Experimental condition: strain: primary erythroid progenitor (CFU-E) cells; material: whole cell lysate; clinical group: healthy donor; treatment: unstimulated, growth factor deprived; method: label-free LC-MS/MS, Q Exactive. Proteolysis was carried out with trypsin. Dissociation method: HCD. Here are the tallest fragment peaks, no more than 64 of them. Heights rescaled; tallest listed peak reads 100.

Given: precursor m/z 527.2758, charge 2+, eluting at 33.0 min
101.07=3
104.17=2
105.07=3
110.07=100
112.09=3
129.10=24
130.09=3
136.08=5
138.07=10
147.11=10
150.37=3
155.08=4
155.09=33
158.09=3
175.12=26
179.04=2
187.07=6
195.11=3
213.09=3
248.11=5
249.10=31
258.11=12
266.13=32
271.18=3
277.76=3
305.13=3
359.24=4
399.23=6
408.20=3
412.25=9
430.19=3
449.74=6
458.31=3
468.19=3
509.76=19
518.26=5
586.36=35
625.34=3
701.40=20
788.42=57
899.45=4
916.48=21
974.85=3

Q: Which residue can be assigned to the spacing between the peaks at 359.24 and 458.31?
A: The gap comes to 99.07. The residue that fits is valine (V), residue mass 99.07.

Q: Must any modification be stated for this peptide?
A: Yes, the peptide carries deamidation on N4.

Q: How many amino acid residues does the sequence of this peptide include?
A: Its length is 10 residues.

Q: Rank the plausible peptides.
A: HQSN[+0.9840]GAVIAR
Match probability: 0.99

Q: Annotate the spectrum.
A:
  101.07 immonium Q
  110.07 immonium H
  112.09 immonium R-NH3
  158.09 y(1)-NH3
  175.12 y(1)
  248.11 b(2)-H2O
  249.10 b(2)-NH3
  266.13 b(2)
  359.24 y(3)
  449.74 y(9)-H2O++
  458.31 y(4)
  468.19 b(4)
  518.26 p-H2O++
  586.36 y(6)
  701.40 y(7)
  788.42 y(8)
  899.45 y(9)-NH3
  916.48 y(9)